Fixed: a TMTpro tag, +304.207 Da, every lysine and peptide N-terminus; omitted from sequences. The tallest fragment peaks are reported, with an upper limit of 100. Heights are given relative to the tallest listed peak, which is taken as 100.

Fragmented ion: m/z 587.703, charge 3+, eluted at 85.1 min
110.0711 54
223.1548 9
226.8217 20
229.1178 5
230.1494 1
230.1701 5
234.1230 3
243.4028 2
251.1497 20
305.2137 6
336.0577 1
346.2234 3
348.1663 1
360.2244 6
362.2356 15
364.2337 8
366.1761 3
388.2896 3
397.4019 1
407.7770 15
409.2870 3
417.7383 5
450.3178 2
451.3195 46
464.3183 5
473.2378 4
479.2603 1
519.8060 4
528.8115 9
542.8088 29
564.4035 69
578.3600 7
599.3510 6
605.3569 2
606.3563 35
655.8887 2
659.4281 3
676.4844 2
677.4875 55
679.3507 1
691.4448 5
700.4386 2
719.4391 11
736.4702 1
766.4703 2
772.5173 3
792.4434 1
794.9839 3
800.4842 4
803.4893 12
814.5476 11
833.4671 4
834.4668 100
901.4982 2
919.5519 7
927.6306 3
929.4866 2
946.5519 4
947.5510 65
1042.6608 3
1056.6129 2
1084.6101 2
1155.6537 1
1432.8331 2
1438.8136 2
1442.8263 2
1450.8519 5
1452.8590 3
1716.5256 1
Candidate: GPFIDLHLLK (0.99)
Mods: only the fixed ones
Elemental formula: C72[13C]14H139N15[15N]4O19
Theoretical neutral mass: 1760.0846 Da
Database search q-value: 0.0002
Measured neutral mass: 1760.087 Da
Order not fixed by the main ion series: P2-F3
Explained peaks:
mz,ion
451.3195,y_1
564.4035,y_2
677.4875,y_3
814.5476,y_4
407.7770,y_4^2+
927.6306,y_5
464.3183,y_5^2+
1042.6608,y_6
700.4386,y_9^2+
362.2356,b_1
606.3563,b_3
719.4391,b_4
834.4668,b_5
947.5510,b_6
1084.6101,b_7
542.8088,b_7^2+
599.3510,b_8^2+
655.8887,b_9^2+
578.3600,a_3
691.4448,a_4
919.5519,a_6
1056.6129,a_7
223.1548,internal-LH-CO
229.1178,internal-ID
251.1497,internal-LH
364.2337,internal-LHL
366.1761,internal-DLH
473.2378,internal-PFID
479.2603,internal-IDLH
110.0711,immonium H
305.2137,tag ion

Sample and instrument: Enzyme used for proteolysis: trypsin. Mass spectrometer: Orbitrap Fusion Lumos.